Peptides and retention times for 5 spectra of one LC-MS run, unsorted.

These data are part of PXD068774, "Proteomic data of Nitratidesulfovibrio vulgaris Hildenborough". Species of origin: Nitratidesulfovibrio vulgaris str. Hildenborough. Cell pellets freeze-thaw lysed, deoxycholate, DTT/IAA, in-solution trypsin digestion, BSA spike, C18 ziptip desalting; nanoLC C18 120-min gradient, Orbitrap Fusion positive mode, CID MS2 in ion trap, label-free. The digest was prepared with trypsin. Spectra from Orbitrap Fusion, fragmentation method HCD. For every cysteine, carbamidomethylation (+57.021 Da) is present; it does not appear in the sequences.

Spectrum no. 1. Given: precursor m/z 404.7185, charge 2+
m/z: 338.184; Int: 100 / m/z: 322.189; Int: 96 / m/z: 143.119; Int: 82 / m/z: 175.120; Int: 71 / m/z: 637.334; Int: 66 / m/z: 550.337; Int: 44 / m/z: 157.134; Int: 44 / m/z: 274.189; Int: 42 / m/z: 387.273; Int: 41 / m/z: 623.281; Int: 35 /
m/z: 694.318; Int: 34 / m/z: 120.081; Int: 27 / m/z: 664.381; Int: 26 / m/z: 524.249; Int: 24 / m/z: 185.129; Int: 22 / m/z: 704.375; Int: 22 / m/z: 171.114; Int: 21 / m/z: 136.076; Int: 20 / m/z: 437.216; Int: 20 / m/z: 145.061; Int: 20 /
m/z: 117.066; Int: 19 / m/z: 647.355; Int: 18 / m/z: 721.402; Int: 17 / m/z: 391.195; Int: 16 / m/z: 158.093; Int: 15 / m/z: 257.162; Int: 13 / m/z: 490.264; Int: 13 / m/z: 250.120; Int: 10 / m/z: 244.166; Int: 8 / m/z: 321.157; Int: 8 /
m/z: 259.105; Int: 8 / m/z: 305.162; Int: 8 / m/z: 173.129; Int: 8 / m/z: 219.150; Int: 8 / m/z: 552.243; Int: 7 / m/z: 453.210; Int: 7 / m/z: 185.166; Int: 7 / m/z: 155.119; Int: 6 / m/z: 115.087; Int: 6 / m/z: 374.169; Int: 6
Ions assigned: y_1+ at 175.120, y_2+ at 274.189, y_3+ at 387.273, y_4+ at 550.337, y_5+ at 664.381, y_6+ at 721.402, b_2+ at 145.061, b_3+ at 259.105, y_1-NH3+ at 158.093, y_2-NH3+ at 257.162, y_5-NH3+ at 647.355, y_6-NH3+ at 704.375, a_2+ at 117.066, Y immonium at 136.076
Peptide candidates:
1. SGNYIVR (firm)
Probable second peptide in the scan: LAADDFR [z=2] - b_2+ at 185.129, y_2+ at 322.189, y_3+ at 437.216, y_4+ at 552.243, y_5+ at 623.281, y_6+ at 694.318
Elution time: 26.0 minutes

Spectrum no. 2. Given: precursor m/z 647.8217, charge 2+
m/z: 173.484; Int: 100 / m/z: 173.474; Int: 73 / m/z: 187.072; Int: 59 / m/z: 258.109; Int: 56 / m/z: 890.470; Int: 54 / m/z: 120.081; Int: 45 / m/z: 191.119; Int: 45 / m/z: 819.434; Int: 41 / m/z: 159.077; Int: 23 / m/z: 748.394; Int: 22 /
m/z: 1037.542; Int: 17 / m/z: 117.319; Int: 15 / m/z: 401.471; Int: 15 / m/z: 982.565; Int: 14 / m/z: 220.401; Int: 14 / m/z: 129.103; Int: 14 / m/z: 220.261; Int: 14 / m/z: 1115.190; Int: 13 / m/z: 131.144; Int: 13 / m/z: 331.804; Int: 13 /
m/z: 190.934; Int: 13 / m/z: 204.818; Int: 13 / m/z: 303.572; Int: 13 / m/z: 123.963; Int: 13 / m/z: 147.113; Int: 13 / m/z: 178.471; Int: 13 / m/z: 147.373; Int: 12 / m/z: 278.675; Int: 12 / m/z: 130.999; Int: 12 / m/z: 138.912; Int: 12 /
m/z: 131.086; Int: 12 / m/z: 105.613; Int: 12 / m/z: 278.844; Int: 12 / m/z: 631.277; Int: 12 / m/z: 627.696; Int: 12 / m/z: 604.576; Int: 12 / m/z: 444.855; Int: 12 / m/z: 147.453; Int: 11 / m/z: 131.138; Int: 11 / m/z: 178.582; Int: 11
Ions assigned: y_1+ at 147.113, y_6+ at 748.394, y_7+ at 819.434, y_8+ at 890.470, y_9+ at 1037.542, b_2+ at 187.072, b_3+ at 258.109, y_1-H2O+ at 129.103, a_2+ at 159.077, F immonium at 120.081
Peptide candidates:
1. DAAFAAMEEVIK (firm)
Elution time: 82.4 minutes

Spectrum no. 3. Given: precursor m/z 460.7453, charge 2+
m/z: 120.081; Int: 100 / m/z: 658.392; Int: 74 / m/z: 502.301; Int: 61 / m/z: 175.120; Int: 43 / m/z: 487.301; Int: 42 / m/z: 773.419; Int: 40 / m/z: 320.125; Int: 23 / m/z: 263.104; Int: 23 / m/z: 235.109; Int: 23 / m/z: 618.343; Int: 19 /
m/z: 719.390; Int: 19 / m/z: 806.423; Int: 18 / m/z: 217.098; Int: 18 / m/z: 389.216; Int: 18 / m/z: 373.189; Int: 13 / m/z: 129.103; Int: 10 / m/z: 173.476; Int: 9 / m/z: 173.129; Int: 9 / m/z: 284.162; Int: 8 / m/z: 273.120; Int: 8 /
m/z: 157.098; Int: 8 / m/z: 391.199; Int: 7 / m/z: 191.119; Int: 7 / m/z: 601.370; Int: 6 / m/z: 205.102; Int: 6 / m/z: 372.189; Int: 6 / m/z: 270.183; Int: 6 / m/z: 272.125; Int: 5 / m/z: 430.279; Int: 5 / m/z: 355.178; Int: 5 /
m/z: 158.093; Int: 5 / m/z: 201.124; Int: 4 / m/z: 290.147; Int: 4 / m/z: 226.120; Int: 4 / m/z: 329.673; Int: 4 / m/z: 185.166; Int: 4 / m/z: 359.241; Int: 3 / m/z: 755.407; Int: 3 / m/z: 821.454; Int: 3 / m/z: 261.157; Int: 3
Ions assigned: y_1+ at 175.120, y_2+ at 290.147, y_3+ at 389.216, y_4+ at 502.301, y_5+ at 601.370, y_6+ at 658.392, y_7+ at 773.419, b_2+ at 263.104, b_3+ at 320.125, y_1-NH3+ at 158.093, y_2-NH3+ at 273.120, y_3-NH3+ at 372.189, y_7-H2O+ at 755.407, a_2+ at 235.109, internal GV-CO at 129.103, internal GV at 157.098, internal GVI at 270.183, internal DGV at 272.125, F immonium at 120.081
Peptide candidates:
1. FDGVIVDR (firm)
Probable second peptide in the scan: LSTMGALAR [z=2] - b_2+ at 201.124, y_3+ at 359.241, y_4+ at 430.279, y_5+ at 487.301, y_6+ at 618.343, y_7+ at 719.390, y_8+ at 806.423
Elution time: 40.4 minutes

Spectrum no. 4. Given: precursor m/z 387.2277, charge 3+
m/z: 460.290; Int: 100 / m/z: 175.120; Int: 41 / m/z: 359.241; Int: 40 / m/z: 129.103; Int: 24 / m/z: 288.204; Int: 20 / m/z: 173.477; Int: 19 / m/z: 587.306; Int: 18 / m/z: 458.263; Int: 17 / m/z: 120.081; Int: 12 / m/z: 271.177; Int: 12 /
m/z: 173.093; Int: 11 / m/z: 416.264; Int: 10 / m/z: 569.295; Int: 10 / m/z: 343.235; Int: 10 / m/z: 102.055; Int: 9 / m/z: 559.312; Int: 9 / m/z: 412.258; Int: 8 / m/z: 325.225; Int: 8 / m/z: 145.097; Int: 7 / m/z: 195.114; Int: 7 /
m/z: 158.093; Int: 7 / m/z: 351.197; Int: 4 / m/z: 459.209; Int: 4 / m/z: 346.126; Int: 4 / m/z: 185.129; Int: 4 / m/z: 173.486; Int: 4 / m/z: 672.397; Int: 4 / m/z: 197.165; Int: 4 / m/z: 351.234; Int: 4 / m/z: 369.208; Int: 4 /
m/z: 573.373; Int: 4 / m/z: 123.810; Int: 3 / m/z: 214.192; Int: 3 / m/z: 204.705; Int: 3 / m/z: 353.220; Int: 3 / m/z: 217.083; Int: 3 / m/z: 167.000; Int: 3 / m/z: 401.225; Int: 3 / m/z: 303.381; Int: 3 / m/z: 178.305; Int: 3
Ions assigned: y_1+ at 175.120, y_2+ at 288.204, y_3+ at 359.241, y_4+ at 460.290, y_5+ at 573.373, b_3+ at 343.235, b_4+ at 458.263, b_5+ at 587.306, b_7++ at 401.225, y_1-NH3+ at 158.093, y_2-NH3+ at 271.177, b_3-H2O+ at 325.225, b_5-H2O+ at 569.295, a_2+ at 214.192, a_5+ at 559.312, internal TA-CO at 145.097, internal TA at 173.093, internal AL at 185.129, internal TD at 217.083, internal TDE at 346.126, internal LTDE at 459.209, E immonium at 102.055
Peptide candidates:
1. KLTDEITALR (firm)
Elution time: 66.7 minutes

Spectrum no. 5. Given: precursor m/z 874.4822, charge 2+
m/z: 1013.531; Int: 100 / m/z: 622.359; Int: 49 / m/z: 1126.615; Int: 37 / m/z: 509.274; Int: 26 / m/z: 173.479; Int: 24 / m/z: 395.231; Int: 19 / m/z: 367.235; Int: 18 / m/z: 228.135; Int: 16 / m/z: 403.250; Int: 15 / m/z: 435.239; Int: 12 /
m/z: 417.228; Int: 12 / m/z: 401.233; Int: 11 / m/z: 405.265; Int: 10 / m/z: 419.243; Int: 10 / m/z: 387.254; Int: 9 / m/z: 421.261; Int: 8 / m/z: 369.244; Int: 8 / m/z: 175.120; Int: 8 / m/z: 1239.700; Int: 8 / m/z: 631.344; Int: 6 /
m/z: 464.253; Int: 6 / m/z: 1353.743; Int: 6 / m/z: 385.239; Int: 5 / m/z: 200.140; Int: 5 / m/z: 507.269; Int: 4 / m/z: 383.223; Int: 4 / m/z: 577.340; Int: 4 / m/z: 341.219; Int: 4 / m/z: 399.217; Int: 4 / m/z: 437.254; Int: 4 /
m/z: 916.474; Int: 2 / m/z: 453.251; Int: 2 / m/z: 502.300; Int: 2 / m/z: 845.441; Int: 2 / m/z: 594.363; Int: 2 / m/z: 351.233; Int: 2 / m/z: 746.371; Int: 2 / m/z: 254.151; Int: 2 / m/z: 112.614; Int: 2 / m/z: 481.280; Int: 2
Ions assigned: y_1+ at 175.120, y_4+ at 502.300, y_5+ at 631.344, y_6+ at 746.371, y_7+ at 845.441, y_8+ at 916.474, y_9+ at 1013.531, y_9++ at 507.269, y_10+ at 1126.615, y_11+ at 1239.700, y_12+ at 1353.743, b_4+ at 395.231, b_5+ at 509.274, b_6+ at 622.359, a_3+ at 254.151, a_4+ at 367.235, a_5+ at 481.280, a_6+ at 594.363, internal IN-CO at 200.140, internal IN at 228.135, internal IIN at 341.219
Peptide candidates:
1. (pyro)-QGIINILPAVDELVDR (firm)
Elution time: 118.6 minutes